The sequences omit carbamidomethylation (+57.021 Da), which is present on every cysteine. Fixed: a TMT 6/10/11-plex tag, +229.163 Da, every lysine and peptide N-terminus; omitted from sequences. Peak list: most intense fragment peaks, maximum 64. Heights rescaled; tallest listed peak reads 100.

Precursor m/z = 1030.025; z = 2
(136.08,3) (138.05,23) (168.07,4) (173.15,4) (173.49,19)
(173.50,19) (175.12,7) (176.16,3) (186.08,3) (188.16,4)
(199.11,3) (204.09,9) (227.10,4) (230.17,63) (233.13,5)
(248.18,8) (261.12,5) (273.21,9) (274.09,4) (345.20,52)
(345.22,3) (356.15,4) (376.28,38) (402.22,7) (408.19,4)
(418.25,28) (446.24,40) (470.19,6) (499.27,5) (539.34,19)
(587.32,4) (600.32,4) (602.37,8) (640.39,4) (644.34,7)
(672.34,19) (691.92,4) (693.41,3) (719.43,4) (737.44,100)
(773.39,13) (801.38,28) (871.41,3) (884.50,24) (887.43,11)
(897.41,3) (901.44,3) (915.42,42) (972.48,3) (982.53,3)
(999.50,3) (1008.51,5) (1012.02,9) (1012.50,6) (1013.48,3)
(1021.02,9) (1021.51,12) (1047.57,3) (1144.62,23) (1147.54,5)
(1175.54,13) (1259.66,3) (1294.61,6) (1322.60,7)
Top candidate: DTPEENPYFPTYK
Probability correct: 0.99
Modified residues: only the fixed ones
Formula: C90[13C]8H141N17[15N]2O29
Monoisotopic mass: 2058.0352 Da
Matched intensity: 76%
Backbone bonds with an ion: 11 of 12
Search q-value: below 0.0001
Residues the ladder does not order: P3-E4
Peaks accounted for: y4 at 737.44, intact tag at 230.17, b1 at 345.20, b6 at 915.42, b2 at 446.24, y1 at 376.28, b5 at 801.38, a2 at 418.25, y5 at 884.50, y7 at 1144.62, b4 at 672.34, y2 at 539.34, a5 at 773.39, b8 at 1175.54, parent-NH3^2 at 1021.51, a6 at 887.43, parent-H2O^2 at 1021.02, b9 at 1322.60, a4 at 644.34, a9 at 1294.61, internal-PEEN at 470.19, internal-PY at 261.12, internal-PY-CO at 233.13, a8 at 1147.54, y3 at 640.39, internal-PEE at 356.15, internal-PE at 227.10, internal-PYF at 408.19, y4-H2O at 719.43, imm. Y at 136.08, y6 at 1047.57, b6-H2O at 897.41, internal-TP at 199.11

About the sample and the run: Biological source: Sus scrofa domesticus. Experimental condition: strain: Large White; material: myocardial tissue. The protease used was trypsin. How were the spectra acquired? On Orbitrap Fusion, using HCD.